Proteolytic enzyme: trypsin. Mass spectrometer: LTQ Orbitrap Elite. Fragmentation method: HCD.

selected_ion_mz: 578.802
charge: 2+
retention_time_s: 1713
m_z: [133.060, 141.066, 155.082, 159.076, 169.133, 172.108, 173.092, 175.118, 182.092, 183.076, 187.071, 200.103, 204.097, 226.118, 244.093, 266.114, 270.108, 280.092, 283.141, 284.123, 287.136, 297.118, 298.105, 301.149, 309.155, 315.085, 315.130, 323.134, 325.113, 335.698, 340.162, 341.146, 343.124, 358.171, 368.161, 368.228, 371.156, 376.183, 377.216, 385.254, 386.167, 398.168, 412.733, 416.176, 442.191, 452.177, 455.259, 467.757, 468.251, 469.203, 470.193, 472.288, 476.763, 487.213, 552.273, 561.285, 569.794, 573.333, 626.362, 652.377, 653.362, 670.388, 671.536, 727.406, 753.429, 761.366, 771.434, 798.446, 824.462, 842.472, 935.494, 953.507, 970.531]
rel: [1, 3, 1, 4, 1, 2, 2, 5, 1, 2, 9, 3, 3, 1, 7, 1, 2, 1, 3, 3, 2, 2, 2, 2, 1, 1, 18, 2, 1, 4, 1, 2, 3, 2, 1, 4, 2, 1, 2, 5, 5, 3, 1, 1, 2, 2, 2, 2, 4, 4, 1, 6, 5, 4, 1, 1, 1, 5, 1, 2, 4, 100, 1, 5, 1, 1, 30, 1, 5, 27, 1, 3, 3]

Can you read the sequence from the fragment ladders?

The precursor appears at m/z 578.802 with charge 2+; its neutral mass is 1155.589 Da.

From a start of water plus a proton (19.018), the y ions read from the C-terminal end:
y1 175.118: +156.100 = R
y3 385.254: +210.136 = a gap, perhaps L/I + P
y4 472.288: +87.034 = S
y5 573.333: +101.045 = T
y6 670.388: +97.055 = P
y7 771.434: +101.046 = T
y8 842.472: +71.038 = A
y9 970.531: +128.059 = Q
Between the last y ion and the whole peptide (MH+): 186.07 = a gap, perhaps W, or A + D, or E + G

b ladder, read from the N-terminal end, beginning with a proton (1.007):
b ion 187.071: +186.064 = a gap, perhaps W, or A + D, or E + G
b ion 315.130: +128.059 = Q
b ion 386.167: +71.037 = A
b ion 487.213: +101.046 = T

These singly charged ions give only part of the sequence: [gap 186.064]QATPTS[gap 210.136]R.

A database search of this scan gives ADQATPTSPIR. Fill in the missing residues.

AD weighs 186.064, for the gap of 186.064.
PI weighs 210.137, for the gap of 210.136.
The whole peptide comes to 1155.588 Da, against 1155.589 measured.

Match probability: 0.99
Peaks accounted for: 155.082 is int AT-H2O | 159.076 is a2 | 172.108 is int QA-CO | 173.092 is int AT | 175.118 is y1 | 187.071 is b2 | 200.103 is int QA | 244.093 is int DQ | 283.141 is int QAT-H2O | 287.136 is a3 | 297.118 is b3-H2O | 298.105 is b3-NH3 | 301.149 is int QAT | 315.130 is b3 | 335.698 is y6^2+ | 358.171 is a4 | 368.228 is y3-NH3 | 377.216 is y7-H2O^2+ | 385.254 is y3 | 386.167 is b4 | 412.733 is y8-H2O^2+ | 416.176 is int DQAT | 455.259 is y4-NH3 | 469.203 is b5-H2O | 472.288 is y4 | 476.763 is y9-H2O^2+ | 487.213 is b5 | 569.794 is precursor-H2O^2+ | 573.333 is y5 | 652.377 is y6-H2O | 653.362 is y6-NH3 | 670.388 is y6 | 753.429 is y7-H2O | 771.434 is y7 | 824.462 is y8-H2O | 842.472 is y8 | 953.507 is y9-NH3 | 970.531 is y9